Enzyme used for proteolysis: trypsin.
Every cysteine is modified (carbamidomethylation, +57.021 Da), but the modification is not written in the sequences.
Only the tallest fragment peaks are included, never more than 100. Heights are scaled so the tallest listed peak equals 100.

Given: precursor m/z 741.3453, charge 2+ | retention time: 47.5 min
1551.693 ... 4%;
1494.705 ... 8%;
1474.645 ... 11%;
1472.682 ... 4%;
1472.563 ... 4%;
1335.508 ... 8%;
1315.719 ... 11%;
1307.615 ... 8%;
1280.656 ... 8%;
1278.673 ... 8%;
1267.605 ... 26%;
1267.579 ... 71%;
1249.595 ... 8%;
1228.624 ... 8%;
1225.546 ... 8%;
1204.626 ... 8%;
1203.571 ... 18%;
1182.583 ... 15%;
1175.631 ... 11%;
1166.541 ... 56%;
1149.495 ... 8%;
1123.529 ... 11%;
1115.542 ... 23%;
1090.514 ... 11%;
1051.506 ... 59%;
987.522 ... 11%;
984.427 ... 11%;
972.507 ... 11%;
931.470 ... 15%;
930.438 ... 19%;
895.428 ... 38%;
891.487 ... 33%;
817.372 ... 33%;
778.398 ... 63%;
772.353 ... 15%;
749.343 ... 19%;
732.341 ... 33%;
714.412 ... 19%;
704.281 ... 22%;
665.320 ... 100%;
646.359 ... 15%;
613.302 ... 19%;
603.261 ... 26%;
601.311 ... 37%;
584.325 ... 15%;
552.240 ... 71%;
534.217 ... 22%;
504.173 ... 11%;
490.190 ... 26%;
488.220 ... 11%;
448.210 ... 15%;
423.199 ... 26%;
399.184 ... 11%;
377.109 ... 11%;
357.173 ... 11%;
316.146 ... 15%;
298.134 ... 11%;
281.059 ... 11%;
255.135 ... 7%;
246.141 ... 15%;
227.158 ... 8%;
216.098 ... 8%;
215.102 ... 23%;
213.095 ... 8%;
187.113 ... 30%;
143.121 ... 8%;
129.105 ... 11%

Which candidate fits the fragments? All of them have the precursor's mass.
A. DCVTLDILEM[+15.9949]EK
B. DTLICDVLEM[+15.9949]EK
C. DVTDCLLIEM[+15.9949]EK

The peptide is DVTDCLLIEM[+15.9949]EK (C).

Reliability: 99%
Peak labels:
* 215.102 = b2
* 298.134 = b3-H2O
* 316.146 = b3
* 377.109 = int. TDC
* 534.217 = y4-H2O
* 552.240 = y4
* 665.320 = y5
* 704.281 = b6
* 732.341 = p-H2O^2
* 778.398 = y6
* 817.372 = b7
* 891.487 = y7
* 1051.506 = y8
* 1149.495 = y9-NH3
* 1166.541 = y9
* 1249.595 = y10-H2O
* 1267.579 = y10